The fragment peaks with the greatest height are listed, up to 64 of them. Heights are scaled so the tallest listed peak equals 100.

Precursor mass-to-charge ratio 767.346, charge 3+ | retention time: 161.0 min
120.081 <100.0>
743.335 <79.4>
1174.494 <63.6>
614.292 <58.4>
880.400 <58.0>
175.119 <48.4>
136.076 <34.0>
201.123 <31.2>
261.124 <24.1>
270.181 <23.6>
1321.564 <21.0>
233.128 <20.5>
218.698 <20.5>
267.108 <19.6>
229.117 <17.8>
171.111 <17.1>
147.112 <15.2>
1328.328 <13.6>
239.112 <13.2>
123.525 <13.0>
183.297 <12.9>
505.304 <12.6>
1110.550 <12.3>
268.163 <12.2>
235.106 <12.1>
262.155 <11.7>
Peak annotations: 175.119 (y(1)) | 614.292 (y(4)) | 743.335 (y(5)) | 880.400 (y(6)) | 1174.494 (b(10)) | 1321.564 (b(11)) | 268.163 (a(3)) | 201.123 (ID-CO internal) | 229.117 (ID internal) | 239.112 (HE-CO internal) | 267.108 (HE internal) | 120.081 (imm(F)) | 136.076 (imm(Y))
Likeliest peptide: (-17.03)-QAIDESRFEDFVHEFYER
Chance of being right: 90%
PTMs: cyclisation to pyroglutamate on the N-terminus; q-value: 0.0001; From protein: Queuine tRNA-ribosyltransferase (tgt, B4EU13); Protein positions: 347-364; Measured neutral mass: 2299.016 Da; Residues the ladder does not order: Q1-D10, F15-E17

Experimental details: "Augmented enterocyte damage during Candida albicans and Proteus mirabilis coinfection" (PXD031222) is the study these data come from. The study covers Candida albicans and Proteus mirabilis HI4320. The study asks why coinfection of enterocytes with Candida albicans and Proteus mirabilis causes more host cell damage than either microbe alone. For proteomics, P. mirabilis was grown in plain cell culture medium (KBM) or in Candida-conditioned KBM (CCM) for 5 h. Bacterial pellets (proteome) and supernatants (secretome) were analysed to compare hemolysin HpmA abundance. Recorded for this sample: strain: HI4320; medium: KBM cell culture medium; treatment: none (unconditioned medium); time: 5 h. Protease for the digest: trypsin. The mass spectrometer used for acquisition was Q Exactive HF.